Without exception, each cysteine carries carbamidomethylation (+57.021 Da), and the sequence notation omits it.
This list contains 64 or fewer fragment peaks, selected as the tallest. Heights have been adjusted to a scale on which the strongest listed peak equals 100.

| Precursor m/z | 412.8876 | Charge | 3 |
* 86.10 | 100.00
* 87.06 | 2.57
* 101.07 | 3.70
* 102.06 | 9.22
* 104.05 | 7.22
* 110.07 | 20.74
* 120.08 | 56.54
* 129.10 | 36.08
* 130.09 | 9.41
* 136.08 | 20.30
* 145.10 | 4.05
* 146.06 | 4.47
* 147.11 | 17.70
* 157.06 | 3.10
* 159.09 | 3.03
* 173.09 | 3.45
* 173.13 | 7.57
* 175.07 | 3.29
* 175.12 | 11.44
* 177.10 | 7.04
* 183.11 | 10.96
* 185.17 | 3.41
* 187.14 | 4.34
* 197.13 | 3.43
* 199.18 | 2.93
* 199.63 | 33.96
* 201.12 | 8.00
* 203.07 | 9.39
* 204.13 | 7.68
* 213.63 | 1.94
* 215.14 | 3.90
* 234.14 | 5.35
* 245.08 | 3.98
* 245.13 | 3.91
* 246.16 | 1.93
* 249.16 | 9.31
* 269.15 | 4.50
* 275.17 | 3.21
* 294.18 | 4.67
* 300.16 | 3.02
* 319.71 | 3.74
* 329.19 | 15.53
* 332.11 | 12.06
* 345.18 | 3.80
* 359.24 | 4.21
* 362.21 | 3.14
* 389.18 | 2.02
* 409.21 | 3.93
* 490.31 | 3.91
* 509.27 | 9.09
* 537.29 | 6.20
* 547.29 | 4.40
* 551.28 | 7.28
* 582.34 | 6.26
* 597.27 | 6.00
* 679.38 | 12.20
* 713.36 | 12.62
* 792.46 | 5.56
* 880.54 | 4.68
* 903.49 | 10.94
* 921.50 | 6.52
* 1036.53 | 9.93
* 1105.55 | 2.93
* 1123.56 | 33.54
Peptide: ISDEIKEFAGK (confidence 99%)
Mods: none | Mass error: +1.0 ppm | Share of listed intensity explained: 59% | From protein: Syntaxin binding protein 1 (NEMVEDRAFT_v1g98056, A7RYS1) | Residues: 277-287 | Precursor neutral mass: 1235.641 Da | Order not fixed by the main ion series: E7-F8
Peak labels: 147.11 = y1; 204.13 = y2; 275.17 = y3; 551.28 = y5; 679.38 = y6; 792.46 = y7; 921.50 = y8; 1036.53 = y9; 1123.56 = y10; 201.12 = b2; 129.10 = y1-H2O; 130.09 = y1-NH3; 903.49 = y8-H2O; 1105.55 = y10-H2O; 183.11 = b2-H2O; 173.13 = a2; 175.07 = SD-CO internal; 203.07 = SD internal; 245.08 = DE internal; 332.11 = SDE internal; 86.10 = immonium L/I; 102.06 = immonium E; 120.08 = immonium F

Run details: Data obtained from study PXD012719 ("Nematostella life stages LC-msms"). Sample: Nematostella vectensis. Digestion: trypsin. The instrument in this experiment was Q Exactive. Multiply charged fragments may be listed at their singly charged m/z, since the data were charge-deconvoluted.